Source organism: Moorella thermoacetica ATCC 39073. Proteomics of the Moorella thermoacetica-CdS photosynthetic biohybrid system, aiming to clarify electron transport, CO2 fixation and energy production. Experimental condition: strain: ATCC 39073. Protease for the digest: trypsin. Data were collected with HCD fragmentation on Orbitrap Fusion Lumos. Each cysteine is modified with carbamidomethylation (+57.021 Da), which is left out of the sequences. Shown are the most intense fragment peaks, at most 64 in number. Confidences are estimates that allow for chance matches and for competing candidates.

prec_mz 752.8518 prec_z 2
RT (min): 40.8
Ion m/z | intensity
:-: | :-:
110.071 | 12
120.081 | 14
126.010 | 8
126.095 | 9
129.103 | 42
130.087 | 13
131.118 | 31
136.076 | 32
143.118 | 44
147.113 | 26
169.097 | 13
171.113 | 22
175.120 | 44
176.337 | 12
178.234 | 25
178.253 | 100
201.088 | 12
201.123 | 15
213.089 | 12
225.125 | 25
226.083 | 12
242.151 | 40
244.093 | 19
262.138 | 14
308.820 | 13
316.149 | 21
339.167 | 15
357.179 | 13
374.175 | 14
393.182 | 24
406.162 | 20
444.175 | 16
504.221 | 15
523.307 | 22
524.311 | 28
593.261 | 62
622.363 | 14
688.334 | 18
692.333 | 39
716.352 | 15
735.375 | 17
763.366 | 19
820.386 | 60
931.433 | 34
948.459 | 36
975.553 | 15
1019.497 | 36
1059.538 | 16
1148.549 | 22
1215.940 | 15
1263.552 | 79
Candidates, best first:
  IQDEAQGAVAEMDK 0.99
PTMs: none
Chemical formula: C61H101N17O25S
Monoisotopic mass: 1503.6875 Da
Error: +1.0 ppm
Matched intensity: 54%
Cleavages seen: 11 of 13
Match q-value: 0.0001
Precursor neutral mass: 1503.689 Da
Residues the ladder does not order: I1-Q2, A10-E11
Fragment assignments: 1263.55: y12; 593.26: y5; 820.39: y8; 143.12: int. AV-CO; 129.10: y1-H2O; 242.15: b2; 692.33: y6; 948.46: y9; 1019.50: y10; 931.43: y9-NH3; 147.11: y1; 225.13: b2-NH3; 393.18: y3; 171.11: int. AV; 244.09: int. QD; 763.37: y7; 444.18: int. QDEA; 339.17: b3-H2O; 504.22: y4-H2O; 262.14: y2; 130.09: y1-NH3; 357.18: b3; 201.09: int. EA